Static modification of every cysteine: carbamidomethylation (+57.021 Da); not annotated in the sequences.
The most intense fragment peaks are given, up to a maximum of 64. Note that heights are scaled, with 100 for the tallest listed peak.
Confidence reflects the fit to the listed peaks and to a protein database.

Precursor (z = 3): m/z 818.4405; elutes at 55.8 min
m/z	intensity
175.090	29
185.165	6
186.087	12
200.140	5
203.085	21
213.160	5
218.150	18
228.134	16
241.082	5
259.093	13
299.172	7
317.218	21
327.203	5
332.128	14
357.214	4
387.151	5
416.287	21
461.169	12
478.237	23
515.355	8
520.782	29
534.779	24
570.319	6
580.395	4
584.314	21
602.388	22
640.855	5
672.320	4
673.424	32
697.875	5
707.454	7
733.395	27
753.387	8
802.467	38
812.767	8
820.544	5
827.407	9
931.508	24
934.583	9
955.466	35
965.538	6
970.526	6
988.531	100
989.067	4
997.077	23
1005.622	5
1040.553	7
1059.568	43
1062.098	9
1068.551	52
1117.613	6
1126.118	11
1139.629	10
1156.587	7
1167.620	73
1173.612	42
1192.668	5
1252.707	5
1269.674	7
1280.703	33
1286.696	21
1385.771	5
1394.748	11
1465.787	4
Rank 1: AMEEPLRQIVLNAGEEASVVVAK - 0.99
Mods: none | Chemical formula: C106H181N29O35S | Calculated monoisotopic mass: 2452.2996 Da | Intensity explained: 92% | Backbone bonds with an ion: 18 of 22 | From protein: Chaperonin GroEL (groEL, Q0KDR7) | Location: 446-468 | Protein's organism: Cupriavidus necator | Neutral mass: 2452.300 Da | Order not shown by the fragments: A1-M2, P5-R7, A22-K23
Interpreted peaks: y2 (218.150), y3 (317.218), y4 (416.287), y5 (515.355), y6 (602.388), y7 (673.424), y8 (802.467), y9 (931.508), y10 (988.531), y11 (1059.568), y12 (1173.612), y13 (1286.696), y14 (1385.771), y19 2+ (997.077), y21 2+ (1126.118), b2 (203.085), b3 (332.128), b4 (461.169), b7 (827.407), b8 (955.466), b8 2+ (478.237), b9 (1068.551), b9 2+ (534.779), b10 (1167.620), b10 2+ (584.314), b11 (1280.703), b11 2+ (640.855), b12 (1394.748), b12 2+ (697.875), b13 (1465.787), b13 2+ (733.395), y2-H2O (200.140), y10-H2O (970.526), y12-NH3 (1156.587), y13-NH3 (1269.674), y21-NH3 2+ (1117.613), b14-NH3 2+ (753.387), a2 (175.090), a9 (1040.553), a10 (1139.629), a11 (1252.707), precursor-NH3 3+ (812.767), internal IV-CO (185.165), internal NA (186.087), internal IV (213.160), internal LN (228.134), internal EE-H2O (241.082), internal EE (259.093), internal LNA (299.172), internal VLN (327.203), internal ASVV (357.214), internal AGEE (387.151), internal PLRQIV (707.454)

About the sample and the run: The sample was sourced from Cupriavidus necator H16. Recorded for this sample: strain: H16 (DSM 428); genome: GCA_000009285.2; material: whole cells; setting: chemostat steady state; medium: minimal medium, ammonium limitation (fructose carbon source); dilution rate: 0.20 per hour. The proteins were cleaved with trypsin. Acquired on Q Exactive HF with HCD.